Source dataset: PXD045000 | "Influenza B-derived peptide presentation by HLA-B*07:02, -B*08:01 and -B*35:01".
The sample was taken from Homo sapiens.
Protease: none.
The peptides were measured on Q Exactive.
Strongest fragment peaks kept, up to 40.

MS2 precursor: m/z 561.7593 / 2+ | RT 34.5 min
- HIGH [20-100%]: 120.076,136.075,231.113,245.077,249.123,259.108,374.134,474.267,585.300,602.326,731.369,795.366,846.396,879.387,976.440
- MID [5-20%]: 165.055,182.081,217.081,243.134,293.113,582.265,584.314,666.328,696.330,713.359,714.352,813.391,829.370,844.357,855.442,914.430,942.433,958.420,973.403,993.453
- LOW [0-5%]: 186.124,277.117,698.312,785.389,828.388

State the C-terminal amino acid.
Leucine or isoleucine, symbol L/I.

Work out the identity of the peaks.
217.081 → internal-DE-28
243.134 → y2-18
245.077 → internal-DE
249.123 → a2
259.108 → b2-18
277.117 → b2
374.134 → b3-18
474.267 → y4
584.314 → y5-18
585.300 → y5-17
602.326 → y5
713.359 → y6-18
731.369 → y6
828.388 → y7-18
829.370 → y7-17
844.357 → b7-18
846.396 → y7
973.403 → b8-18
976.440 → y8-17

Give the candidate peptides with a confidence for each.
EFDEQGREL - 0.99

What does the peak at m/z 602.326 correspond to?
The signal at m/z 602.326 corresponds to y5, namely the last 5 residues (QGREL), charge 1+.

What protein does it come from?
Elongator complex protein 1 (ELP1, O95163), residues 1247 to 1255.